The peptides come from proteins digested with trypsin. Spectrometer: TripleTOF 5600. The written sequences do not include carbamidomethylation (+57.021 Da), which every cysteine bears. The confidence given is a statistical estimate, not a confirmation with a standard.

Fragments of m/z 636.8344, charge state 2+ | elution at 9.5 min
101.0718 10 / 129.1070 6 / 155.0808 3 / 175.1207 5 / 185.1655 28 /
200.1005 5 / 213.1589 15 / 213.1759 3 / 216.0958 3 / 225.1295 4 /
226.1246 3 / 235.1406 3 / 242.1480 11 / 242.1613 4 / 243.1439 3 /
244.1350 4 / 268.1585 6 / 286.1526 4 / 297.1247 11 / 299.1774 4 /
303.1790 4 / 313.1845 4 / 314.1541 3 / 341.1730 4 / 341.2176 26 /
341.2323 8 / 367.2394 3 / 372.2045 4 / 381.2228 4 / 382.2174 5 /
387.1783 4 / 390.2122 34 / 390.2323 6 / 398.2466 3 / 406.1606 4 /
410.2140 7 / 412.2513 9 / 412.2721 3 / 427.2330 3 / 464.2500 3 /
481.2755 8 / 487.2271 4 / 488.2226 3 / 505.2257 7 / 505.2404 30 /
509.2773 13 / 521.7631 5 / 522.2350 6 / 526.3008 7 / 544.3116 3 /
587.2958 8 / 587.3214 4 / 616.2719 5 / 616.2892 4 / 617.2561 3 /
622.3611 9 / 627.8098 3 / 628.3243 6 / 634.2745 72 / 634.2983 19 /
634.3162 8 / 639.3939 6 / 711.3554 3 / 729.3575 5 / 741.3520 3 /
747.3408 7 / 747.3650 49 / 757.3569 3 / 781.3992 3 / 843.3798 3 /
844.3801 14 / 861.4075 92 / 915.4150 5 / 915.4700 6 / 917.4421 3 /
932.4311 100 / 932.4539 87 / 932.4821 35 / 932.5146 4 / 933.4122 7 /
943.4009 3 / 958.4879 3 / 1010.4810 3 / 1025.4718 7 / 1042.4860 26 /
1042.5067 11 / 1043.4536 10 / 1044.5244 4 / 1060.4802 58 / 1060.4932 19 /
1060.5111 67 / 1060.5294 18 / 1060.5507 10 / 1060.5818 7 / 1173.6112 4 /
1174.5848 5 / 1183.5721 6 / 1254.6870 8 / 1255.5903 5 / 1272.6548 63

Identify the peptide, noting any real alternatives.
VLQANLEDSQR
Confidence: 99%

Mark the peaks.
101.0718 → Imm-Q
175.1207 → y1
185.1655 → a2
213.1589 → b2
286.1526 → y2-NH3
303.1790 → y2
341.2176 → b3
372.2045 → y3-H2O
390.2122 → y3
412.2513 → b4
427.2330 → int. LQAN
487.2271 → y4-H2O
505.2404 → y4
509.2773 → b5-NH3
522.2350 → y9-NH3++
526.3008 → b5
587.2958 → y10++
616.2719 → y5-H2O
617.2561 → y5-NH3
622.3611 → b6-NH3
628.3243 → precursor-NH3++
634.2745 → y5
639.3939 → b6
729.3575 → y6-H2O
747.3650 → y6
843.3798 → y7-H2O
844.3801 → y7-NH3
861.4075 → y7
915.4150 → y8-NH3
932.4539 → y8
1042.4860 → y9-H2O
1060.4932 → y9
1272.6548 → precursor

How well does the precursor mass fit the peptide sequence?
The error is +5.7 ppm relative to the theoretical m/z of 636.8308.

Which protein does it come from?
Paramyosin (A0A0K0DSA2), residues 611 to 621; number of other genes with the same peptide: 1.